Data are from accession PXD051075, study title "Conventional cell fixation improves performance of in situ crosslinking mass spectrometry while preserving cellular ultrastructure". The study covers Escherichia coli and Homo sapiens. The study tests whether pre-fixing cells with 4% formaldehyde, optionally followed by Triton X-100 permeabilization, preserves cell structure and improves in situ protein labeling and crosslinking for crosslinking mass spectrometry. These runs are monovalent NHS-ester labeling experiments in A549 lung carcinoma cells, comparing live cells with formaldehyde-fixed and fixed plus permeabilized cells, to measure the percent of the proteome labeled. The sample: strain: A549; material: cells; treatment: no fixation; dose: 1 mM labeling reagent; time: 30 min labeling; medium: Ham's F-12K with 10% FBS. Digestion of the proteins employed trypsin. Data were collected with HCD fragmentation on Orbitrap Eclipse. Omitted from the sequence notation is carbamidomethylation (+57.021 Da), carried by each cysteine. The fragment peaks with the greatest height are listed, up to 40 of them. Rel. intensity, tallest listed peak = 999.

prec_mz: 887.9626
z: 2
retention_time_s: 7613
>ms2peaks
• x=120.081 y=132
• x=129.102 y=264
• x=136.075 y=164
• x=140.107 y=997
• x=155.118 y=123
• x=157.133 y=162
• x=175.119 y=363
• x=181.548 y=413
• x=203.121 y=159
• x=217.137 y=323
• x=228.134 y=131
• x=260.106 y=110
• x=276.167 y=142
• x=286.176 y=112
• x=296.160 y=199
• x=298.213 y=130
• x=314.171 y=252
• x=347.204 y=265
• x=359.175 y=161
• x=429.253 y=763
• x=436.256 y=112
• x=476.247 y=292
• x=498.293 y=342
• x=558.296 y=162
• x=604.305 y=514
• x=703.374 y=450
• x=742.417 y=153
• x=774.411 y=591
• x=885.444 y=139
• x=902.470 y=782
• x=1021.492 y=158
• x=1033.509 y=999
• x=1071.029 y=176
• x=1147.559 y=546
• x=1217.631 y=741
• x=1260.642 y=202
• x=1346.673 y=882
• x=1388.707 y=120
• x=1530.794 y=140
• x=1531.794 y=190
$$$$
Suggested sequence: MLK(prop)EK(prop)MQAVQEATR (highly likely)
Modified residues: propionylation on K3 and propionylation on K5 | Elemental formula: C75H131N21O24S2 | Monoisotopic mass: 1773.9117 Da | Mass error: -0.6 ppm | Explained intensity: 70% | Bond coverage: 12 of 13 | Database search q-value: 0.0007 | Organism: Homo sapiens | Precursor neutral mass: 1773.911 Da | Stretches of unproven order: M1-L2
Peak labels: 175.119 -> y1; 217.137 -> a2; 228.134 -> int. VQ; 260.106 -> int. MQ; 276.167 -> y2; 286.176 -> int. K(prop)E-28; 296.160 -> int. K(prop)E-18; 298.213 -> int. LK(prop); 314.171 -> int. K(prop)E; 347.204 -> y3; 429.253 -> b3; 476.247 -> y4; 498.293 -> int. K(prop)EK(prop); 558.296 -> b4; 604.305 -> y5; 703.374 -> y6; 742.417 -> b5; 774.411 -> y7; 885.444 -> y8-17; 902.470 -> y8; 1033.509 -> y9; 1217.631 -> y10; 1346.673 -> y11; 1530.794 -> y12; 1531.794 -> y12 13C